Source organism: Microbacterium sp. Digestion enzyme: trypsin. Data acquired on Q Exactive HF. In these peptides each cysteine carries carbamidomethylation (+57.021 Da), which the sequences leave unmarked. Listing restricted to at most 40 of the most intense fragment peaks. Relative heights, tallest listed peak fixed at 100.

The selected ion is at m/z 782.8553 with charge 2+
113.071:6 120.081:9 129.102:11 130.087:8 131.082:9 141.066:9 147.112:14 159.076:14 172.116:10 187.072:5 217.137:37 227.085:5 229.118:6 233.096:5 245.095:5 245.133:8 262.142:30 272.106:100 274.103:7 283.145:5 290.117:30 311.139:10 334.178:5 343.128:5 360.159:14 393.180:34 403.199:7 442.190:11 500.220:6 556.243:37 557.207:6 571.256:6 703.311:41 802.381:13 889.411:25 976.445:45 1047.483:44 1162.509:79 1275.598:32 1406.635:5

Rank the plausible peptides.
GTMLDASSVFYMDK
Probability correct: 99%

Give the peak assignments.
b(3)-18 = 272.106, y(10) = 1162.509, y(8) = 976.445, y(9) = 1047.483, y(5) = 703.311, y(4) = 556.243, ML-28 internal = 217.137, y(3) = 393.180, y(11) = 1275.598, b(3) = 290.117, y(2) = 262.142, y(7) = 889.411, b(2) = 159.076, y(1) = 147.112, MLD internal = 360.159, y(6) = 802.381, y(1)-18 = 129.102, FY internal = 311.139, immonium F = 120.081, a(2) = 131.082, b(2)-18 = 141.066, ML internal = 245.133, y(1)-17 = 130.087, DAS internal = 274.103, b(4) = 403.199, b(6)-18 = 571.256, FYMD internal = 557.207, b(5)-18 = 500.220, LD internal = 229.118, y(12) = 1406.635, DA internal = 187.072, SVF internal = 334.178, TM internal = 233.096, FY-28 internal = 283.145

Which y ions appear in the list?
y1, y2, y3, y4, y5, y6, y7, y8, y9, y10, y11 and y12.